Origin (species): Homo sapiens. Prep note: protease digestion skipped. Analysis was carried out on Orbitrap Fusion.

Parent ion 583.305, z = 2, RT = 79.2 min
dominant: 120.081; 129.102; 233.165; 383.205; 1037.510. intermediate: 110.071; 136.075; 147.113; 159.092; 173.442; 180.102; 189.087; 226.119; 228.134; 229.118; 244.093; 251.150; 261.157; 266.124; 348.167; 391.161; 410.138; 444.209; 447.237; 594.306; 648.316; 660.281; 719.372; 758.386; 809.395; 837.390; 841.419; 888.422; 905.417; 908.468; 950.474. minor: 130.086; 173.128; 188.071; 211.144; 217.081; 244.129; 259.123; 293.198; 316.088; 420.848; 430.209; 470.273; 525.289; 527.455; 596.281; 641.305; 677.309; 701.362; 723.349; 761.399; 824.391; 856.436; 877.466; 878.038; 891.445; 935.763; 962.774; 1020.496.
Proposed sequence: KSINEFWNK [near certain]
Mods: none | Formula: C54H80N14O15 | From protein: Kinetochore protein Spc25 (SPC25, Q9HBM1) | Position in protein: 11-19 | Protein's organism: Homo sapiens | Measured neutral mass: 1164.595 Da | Order not shown by the fragments: none
Assigned peaks: 147.11 is y1, 261.16 is y2, 447.24 is y3, 594.31 is y4, 723.35 is y5, 837.39 is y6, 950.47 is y7, 1037.51 is y8, 719.37 is b6, 129.10 is y1-H2O, 130.09 is y1-NH3, 244.13 is y2-NH3, 430.21 is y3-NH3, 701.36 is b6-H2O, 888.42 is b7-NH3, 391.16 is int. NEF, 444.21 is int. SINE, 120.08 is imm(F), 159.09 is imm(W)